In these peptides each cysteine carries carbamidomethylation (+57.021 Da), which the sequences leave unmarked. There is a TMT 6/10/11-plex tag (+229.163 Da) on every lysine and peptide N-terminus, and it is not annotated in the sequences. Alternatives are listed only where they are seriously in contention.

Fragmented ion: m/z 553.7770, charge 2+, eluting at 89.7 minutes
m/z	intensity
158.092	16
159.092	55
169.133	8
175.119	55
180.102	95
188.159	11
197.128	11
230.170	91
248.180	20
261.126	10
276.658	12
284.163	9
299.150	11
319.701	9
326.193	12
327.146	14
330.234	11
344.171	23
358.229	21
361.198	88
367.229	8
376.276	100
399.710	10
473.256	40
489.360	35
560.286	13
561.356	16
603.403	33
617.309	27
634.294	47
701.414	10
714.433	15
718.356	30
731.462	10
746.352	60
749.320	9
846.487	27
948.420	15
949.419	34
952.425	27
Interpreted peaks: y1 (175.119) | y2 (361.198) | y5 (634.294) | y6 (749.320) | b1 (358.229) | b2 (473.256) | b3 (560.286) | b4 (617.309) | b5 (746.352) | y1-NH3 (158.092) | y2-NH3 (344.171) | a1 (330.234) | a5 (718.356) | immonium W (159.092) | whole tag (230.170)
Likeliest peptide: QDSGEWR (99%)
Modifications: only the fixed ones
Elemental formula: C44[13C]4H72N13[15N]O16
Monoisotopic mass: 1105.5355 Da
Bond coverage: 6 of 6
Protein's organism: Homo sapiens

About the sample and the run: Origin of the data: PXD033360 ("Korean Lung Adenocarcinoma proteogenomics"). Source species: Homo sapiens. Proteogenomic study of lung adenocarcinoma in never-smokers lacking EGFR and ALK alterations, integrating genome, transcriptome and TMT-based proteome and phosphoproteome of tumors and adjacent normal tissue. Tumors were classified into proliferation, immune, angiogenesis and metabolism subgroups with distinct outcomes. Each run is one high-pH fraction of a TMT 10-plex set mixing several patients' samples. The peptides come from proteins digested with trypsin. MS instrument: Q Exactive | fragmentation: HCD.